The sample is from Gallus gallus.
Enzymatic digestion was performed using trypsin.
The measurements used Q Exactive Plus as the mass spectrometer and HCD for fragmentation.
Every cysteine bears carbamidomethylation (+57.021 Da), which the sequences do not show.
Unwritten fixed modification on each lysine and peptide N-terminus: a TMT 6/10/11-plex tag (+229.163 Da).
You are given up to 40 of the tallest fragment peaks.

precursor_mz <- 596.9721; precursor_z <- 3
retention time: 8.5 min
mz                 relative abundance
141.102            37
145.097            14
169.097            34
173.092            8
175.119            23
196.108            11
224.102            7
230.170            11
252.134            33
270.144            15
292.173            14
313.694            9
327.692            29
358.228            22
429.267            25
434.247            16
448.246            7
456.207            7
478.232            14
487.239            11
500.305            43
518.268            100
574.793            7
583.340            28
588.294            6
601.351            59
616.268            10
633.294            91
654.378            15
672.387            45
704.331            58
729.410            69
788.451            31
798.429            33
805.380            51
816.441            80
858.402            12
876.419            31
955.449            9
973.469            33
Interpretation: QAATAGSPATAN(+0.98)GSAQR (confident)
Modified residues: deamidation on N12
Formula: C69[13C]4H122N23[15N]O28
Precursor mass error: -1.1 ppm
Explained intensity: 90%
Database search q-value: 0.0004
From protein: SHC-transforming protein 1 (SHC1, A0A1D5NYP8)
Residues: 475-491
Taxon: Gallus gallus
Observed mass: 1787.894 Da
Explained peaks:
141.102	internal-PA-CO
145.097	internal-AT-CO
169.097	internal-PA
173.092	internal-AT
175.119	y1
230.170	whole tag
252.134	internal-PAT-H2O
270.144	internal-PAT
358.228	b1
429.267	b2
456.207	internal-PATAN(+0.98)
478.232	y10-H2O++
487.239	y10++
500.305	b3
518.268	y5
583.340	b4-H2O
601.351	b4
616.268	y6-NH3
633.294	y6
654.378	b5-H2O
672.387	b5
704.331	y7
729.410	b6
788.451	a7
798.429	b7-H2O
805.380	y8
816.441	b7
858.402	y9-H2O
876.419	y9
973.469	y10